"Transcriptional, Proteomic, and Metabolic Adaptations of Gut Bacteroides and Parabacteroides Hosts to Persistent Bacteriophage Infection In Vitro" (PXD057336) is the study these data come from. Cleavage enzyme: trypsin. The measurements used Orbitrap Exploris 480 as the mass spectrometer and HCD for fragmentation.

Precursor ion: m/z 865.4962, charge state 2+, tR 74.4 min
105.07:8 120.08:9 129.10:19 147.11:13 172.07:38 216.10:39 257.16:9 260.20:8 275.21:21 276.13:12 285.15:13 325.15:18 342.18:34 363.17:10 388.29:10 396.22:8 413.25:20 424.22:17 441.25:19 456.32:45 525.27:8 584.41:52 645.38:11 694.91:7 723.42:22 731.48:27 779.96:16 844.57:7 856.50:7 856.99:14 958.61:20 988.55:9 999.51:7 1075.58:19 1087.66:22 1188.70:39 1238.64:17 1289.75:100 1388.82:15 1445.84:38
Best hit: GNIGVTTENIFPVIKK, probability 0.99
Modified residues: none | Precursor error: +0.2 ppm | Intensity explained: 79% | Bond coverage: 13 of 15 | Measured neutral mass: 1728.978 Da
Peak identities: imm F 120.08 | y1-H2O 129.10 | y1 147.11 | b2 172.07 | a3 257.16 | y2 275.21 | b3 285.15 | b4-NH3 325.15 | b4 342.18 | y3 388.29 | a5 413.25 | b5-NH3 424.22 | b5 441.25 | b6-NH3 525.27 | y5 584.41 | y11 2+ 645.38 | y12 2+ 694.91 | y13 2+ 723.42 | y6 731.48 | y14 2+ 779.96 | y7 844.57 | precursor-H2O 2+ 856.50 | precursor-H2O 2+ 13C 856.99 | y8 958.61 | b10 999.51 | y9 1087.66 | y10 1188.70 | y11 1289.75 | y12 1388.82 | y13 1445.84